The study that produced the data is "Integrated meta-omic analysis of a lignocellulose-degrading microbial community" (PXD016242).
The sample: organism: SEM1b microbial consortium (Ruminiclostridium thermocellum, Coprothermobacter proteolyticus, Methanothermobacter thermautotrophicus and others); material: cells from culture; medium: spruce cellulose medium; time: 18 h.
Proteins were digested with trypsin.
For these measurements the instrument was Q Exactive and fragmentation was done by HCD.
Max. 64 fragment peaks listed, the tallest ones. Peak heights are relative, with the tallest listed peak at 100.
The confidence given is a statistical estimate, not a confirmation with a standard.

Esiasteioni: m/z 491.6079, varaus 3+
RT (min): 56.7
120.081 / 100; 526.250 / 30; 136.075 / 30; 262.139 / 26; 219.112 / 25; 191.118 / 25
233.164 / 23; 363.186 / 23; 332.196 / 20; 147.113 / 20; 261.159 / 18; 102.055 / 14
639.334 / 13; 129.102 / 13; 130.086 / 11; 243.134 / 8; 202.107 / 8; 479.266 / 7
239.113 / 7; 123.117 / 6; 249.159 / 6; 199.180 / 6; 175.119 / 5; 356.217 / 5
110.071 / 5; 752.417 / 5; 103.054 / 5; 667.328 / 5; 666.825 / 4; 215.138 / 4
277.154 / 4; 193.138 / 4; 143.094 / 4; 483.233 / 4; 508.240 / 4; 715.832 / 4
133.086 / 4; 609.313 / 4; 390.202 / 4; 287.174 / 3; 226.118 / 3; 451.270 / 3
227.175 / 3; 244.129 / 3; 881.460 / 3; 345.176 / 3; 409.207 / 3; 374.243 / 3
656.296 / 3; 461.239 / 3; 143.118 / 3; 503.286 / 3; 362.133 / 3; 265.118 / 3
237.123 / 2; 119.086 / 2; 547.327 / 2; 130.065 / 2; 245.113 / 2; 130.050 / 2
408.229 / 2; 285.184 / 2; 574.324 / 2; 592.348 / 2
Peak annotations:
m/z 147.113: y1 +K
m/z 262.139: y2 +D
m/z 363.186: y3 +T
m/z 526.250: y4 +Y
m/z 639.334: y5 +L
m/z 752.417: y6 +L
m/z 881.460: y7 +E
m/z 219.112: b2 +AF
m/z 332.196: b3 +L
m/z 479.266: b4 +F
m/z 592.348: b5 +I
m/z 129.102: y1-H2O
m/z 130.086: y1-NH3
m/z 244.129: y2-H2O
m/z 245.113: y2-NH3
m/z 345.176: y3-H2O
m/z 508.240: y4-H2O
m/z 191.118: a2
m/z 451.270: a4
m/z 199.180: int LL-CO
m/z 215.138: int IE-CO
m/z 227.175: int LL
m/z 233.164: int FL-CO
m/z 237.123: int YT-CO
m/z 243.134: int IE
m/z 249.159: int LY-CO
m/z 261.159: int FL
m/z 265.118: int YT
m/z 277.154: int LY
m/z 356.217: int IEL
m/z 374.243: int LFI
m/z 390.202: int FIE
m/z 408.229: int FLF
m/z 503.286: int LFIE
m/z 102.055: immonium E
m/z 120.081: immonium F
m/z 136.075: immonium Y
Top hit: AFLFIELLYTDK
P(correct): 99%
Mods: none; Calculated monoisotopic mass: 1471.7963 Da; Explained intensity: 82%; Bond coverage: 10 of 11; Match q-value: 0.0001; Measured neutral mass: 1471.802 Da